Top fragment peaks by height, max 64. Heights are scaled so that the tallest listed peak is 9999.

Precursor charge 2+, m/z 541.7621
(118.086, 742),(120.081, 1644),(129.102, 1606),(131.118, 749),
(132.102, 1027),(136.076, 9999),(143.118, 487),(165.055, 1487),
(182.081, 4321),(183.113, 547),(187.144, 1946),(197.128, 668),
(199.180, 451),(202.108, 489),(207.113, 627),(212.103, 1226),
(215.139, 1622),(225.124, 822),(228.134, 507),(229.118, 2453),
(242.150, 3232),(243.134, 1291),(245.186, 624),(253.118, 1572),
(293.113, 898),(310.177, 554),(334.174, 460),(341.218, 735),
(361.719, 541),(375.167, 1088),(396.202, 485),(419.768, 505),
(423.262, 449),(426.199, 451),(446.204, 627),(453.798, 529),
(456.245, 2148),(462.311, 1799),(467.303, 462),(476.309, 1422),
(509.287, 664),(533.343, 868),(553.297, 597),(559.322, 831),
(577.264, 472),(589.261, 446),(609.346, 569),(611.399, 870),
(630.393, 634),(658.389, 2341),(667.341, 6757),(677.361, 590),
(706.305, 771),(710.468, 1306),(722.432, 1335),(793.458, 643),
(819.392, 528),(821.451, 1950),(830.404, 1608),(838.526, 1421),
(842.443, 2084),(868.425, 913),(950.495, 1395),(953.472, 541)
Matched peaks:
182.081,y1 +Y
253.118,y2 +A
242.150,b2 +IQ
341.218,b3 +V
456.245,b4 +D
553.297,b5 +P
667.341,b6 +N
830.404,b7 +Y
225.124,b2-NH3
375.167,PNY internal
426.199,VDPN internal
446.204,PNYA internal
136.076,Imm-Y
What it could be:
- IQVDPNYAY (99%)
Modifications: none | Molecular formula: C50H71N11O16 | Mass error: +1.5 ppm | Cleavages seen: 7 of 8 | Protein: Cell division cycle protein 27 homolog (CDC27, P30260) | Organism: Homo sapiens | Neutral mass: 1081.510 Da | Order not fixed by the main ion series: I1-Q2

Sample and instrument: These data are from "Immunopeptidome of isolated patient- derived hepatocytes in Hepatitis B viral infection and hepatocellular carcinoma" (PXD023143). The sample was taken from Homo sapiens. Experimental condition: extract: HLA-I bound peptides (immunoprecipitation). The samples were not digested with a protease. Fragmentation by HCD; spectra measured on Orbitrap Fusion Lumos.